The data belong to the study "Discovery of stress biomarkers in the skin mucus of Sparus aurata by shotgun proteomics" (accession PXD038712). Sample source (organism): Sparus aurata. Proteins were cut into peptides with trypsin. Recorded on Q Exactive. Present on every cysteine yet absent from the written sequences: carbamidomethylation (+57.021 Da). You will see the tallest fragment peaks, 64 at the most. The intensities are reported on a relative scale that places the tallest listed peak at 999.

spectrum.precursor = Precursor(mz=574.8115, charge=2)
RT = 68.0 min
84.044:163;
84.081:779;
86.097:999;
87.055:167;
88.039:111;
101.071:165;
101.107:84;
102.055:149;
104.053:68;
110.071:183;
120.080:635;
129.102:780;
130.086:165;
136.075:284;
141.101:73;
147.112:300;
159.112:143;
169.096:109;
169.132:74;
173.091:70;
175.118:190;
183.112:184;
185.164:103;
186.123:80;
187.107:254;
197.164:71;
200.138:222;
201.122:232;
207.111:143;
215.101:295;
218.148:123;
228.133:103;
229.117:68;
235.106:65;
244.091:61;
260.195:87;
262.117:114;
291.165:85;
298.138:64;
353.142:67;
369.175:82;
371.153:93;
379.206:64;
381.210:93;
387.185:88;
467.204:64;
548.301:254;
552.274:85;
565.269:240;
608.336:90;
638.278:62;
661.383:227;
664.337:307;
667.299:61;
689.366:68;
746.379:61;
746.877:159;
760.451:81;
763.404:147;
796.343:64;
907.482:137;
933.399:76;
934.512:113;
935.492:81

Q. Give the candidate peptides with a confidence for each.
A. VDSSVLGSLGSK
Confidence in the match: 0.99

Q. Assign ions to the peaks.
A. [(84.081, "immonium K-NH3"), (86.097, "immonium L/I"), (88.039, "immonium D"), (101.107, "immonium K"), (129.102, "y1-H2O+"), (130.086, "y1-NH3+"), (147.112, "y1+"), (187.107, "a2+"), (215.101, "b2+"), (291.165, "y3+"), (371.153, "b4-H2O+"), (548.301, "y6+"), (661.383, "y7+"), (760.451, "y8+"), (934.512, "y10+")]
Another precursor seems to contribute: VDTAVVGEFGR [z=2] - y1+ 175.118, y3+ 379.206, b4+ 387.185, y5+ 565.269, y6+ 664.337, y7+ 763.404, y9+ 935.492